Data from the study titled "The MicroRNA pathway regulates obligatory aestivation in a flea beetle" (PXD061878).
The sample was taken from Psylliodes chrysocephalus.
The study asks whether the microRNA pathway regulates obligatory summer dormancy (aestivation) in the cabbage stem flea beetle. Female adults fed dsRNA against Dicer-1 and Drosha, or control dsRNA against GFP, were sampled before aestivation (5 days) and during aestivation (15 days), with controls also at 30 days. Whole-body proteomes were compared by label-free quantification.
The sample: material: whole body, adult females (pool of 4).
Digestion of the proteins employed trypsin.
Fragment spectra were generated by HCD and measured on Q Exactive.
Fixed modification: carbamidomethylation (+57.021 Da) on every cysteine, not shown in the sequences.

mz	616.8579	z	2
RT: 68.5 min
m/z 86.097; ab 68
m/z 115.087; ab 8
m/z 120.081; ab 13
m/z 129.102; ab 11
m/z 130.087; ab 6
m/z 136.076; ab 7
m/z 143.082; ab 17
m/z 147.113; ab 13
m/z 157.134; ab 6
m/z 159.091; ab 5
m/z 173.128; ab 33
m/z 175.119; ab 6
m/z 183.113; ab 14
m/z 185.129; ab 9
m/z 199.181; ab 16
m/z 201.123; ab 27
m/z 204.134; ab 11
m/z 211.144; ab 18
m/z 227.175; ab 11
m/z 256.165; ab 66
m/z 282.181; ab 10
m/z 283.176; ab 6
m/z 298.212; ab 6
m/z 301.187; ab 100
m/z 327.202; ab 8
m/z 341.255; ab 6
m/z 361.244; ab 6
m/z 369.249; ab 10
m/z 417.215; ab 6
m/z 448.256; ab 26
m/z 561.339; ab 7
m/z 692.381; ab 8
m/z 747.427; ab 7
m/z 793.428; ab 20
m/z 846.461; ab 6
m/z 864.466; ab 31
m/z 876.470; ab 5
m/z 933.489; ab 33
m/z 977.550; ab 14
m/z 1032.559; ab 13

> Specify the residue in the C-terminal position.
K = lysine.

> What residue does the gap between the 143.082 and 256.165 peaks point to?
The spacing of 113.083 matches leucine or isoleucine (L/I), whose residue mass is 113.084.

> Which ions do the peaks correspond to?
- y1, 147.113
- y2, 204.134
- y3, 301.187
- y4, 448.256
- y5, 561.339
- y6, 692.381
- y7, 793.428
- y8, 864.466
- y9, 977.550
- b2, 143.082
- b3, 256.165
- b4, 369.249
- y1-H2O, 129.102
- y1-NH3, 130.087
- y3-H2O, 283.176
- y8-H2O, 846.461
- a2, 115.087
- a4, 341.255
- int. AL-CO, 157.134
- int. AL, 185.129
- int. LL-CO, 199.181
- int. LL, 227.175
- int. ALL, 298.212
- int. LATM, 417.215
- L/I immonium, 86.097
- F immonium, 120.081

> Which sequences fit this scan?
AALLATMLFPGK
Match probability: 0.99

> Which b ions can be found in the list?
b2, b3 and b4.